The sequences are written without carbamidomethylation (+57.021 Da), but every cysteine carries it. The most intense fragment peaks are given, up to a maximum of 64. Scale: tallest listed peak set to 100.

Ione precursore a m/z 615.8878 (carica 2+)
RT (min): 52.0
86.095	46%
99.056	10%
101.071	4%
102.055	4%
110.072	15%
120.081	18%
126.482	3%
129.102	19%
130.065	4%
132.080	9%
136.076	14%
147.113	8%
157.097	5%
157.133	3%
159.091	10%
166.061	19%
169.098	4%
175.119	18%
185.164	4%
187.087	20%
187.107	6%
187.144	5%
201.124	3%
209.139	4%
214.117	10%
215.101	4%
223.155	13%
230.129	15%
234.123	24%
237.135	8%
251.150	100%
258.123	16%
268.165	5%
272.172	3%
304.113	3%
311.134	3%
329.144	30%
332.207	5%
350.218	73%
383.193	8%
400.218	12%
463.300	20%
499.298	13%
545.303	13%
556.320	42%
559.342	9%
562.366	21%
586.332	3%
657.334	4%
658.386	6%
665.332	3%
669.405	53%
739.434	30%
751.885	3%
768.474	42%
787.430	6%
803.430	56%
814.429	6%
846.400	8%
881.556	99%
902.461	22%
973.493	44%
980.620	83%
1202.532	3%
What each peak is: 175.119 (y1 +R), 499.298 (y5), 556.320 (y6 +G), 669.405 (y7 +I), 768.474 (y8 +V), 881.556 (y9 +L), 980.620 (y10 +V), 559.342 (y11 2+ +H), 251.150 (b2 +LH), 350.218 (b3 +V), 463.300 (b4 +L), 562.366 (b5 +V), 332.207 (b3-H2O), 223.155 (a2), 209.139 (HV-CO internal), 237.135 (HV internal), 268.165 (IGP internal), 86.095 (immonium L/I), 110.072 (immonium H)
Candidate: LHVLVIGPGLGR (confident)
Calculated monoisotopic mass: 1229.7608 Da; Share of listed intensity explained: 57%; Bonds covered: 8 of 11; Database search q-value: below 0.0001; Source protein: ATP-dependent (S)-NAD(P)H-hydrate dehydratase (SMACR_05960, A0A8S8ZX70); Residues: 161-172; Protein's organism: Sordaria macrospora; Observed mass: 1229.761 Da; Stretches of unproven order: P8-G11

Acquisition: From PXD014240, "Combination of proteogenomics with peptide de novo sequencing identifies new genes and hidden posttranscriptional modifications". Taxonomy: Sordaria macrospora. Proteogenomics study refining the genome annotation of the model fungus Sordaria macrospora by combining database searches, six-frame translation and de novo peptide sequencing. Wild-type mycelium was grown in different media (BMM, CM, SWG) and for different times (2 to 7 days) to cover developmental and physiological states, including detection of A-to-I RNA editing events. Conditions of this sample: strain: R19027 (wild type); genotype: wild type; genome: PRJNA391581; material: mycelium; time: 7 days; medium: BMM liquid medium; method: trypsin digestion, pH 8. Digestion was done with trypsin.